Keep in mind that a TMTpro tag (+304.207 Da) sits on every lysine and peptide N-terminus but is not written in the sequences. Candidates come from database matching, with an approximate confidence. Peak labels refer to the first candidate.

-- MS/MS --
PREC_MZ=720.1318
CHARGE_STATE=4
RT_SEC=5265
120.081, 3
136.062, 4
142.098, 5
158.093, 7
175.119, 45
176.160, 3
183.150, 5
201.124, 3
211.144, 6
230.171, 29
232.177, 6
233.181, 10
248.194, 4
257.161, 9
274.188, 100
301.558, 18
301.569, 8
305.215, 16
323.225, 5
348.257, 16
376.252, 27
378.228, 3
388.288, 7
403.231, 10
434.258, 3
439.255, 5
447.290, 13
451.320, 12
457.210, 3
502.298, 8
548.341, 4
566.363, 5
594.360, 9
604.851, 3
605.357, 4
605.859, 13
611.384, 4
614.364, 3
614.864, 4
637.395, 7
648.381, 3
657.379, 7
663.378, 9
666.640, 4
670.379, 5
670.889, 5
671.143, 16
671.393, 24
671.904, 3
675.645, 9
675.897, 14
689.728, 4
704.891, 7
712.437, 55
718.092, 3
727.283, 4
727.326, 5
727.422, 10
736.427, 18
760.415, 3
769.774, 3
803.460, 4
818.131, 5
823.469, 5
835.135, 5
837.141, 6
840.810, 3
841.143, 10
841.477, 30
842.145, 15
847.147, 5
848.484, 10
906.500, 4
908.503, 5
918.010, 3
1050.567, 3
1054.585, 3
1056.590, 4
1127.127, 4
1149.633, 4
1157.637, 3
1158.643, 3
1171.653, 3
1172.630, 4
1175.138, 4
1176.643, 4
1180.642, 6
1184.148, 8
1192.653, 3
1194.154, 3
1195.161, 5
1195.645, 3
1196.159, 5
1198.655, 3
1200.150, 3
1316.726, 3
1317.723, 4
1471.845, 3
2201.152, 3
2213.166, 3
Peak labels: imm(F) 120.081; y1-NH3+ 158.093; y1+ 175.119; internal PI-CO 183.150; internal PI 211.144; y2-NH3+ 257.161; y2+ 274.188; cleaved tag 305.215; a1+ 348.257; b1+ 376.252; y3+ 403.231; internal EPIV 439.255; b2+ 447.290; y4+ 502.298; b5-H3PO4++ 548.341; a3+ 566.363; b3+ 594.360; b6-H3PO4++ 605.859; y8++ 637.395; b4-H3PO4+ 663.378; b7-H3PO4++ 670.379; y9-H3PO4++ 671.904; y6+ 712.437; y10-H3PO4++ 736.427; y7-H2O+ 823.469; y7+ 841.477; y12-NH3++ 1050.567; b5-NH3+ 1176.643; y10-H3PO4+ 1471.845
Best hit: AAFS(+79.97)KDES(+79.97)KEPIVEVR
Conf.: confident
Monoisotopic mass: 2876.4908 Da; Share of listed intensity explained: 51%; Cleavages seen: 10 of 15; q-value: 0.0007; Protein match: Neural cell adhesion molecule 1 (Ncam1, P13595); Residues: 767-782; Organism: Mus musculus

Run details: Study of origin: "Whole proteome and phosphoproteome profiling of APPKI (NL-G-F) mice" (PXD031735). Sample source (organism): Mus musculus. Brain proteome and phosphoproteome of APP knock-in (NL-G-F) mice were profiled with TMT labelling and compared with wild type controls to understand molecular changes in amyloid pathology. The sample: material: brain. Peptides were produced with trypsin as the protease. Mass spectrometer Q Exactive HF, fragmentation HCD.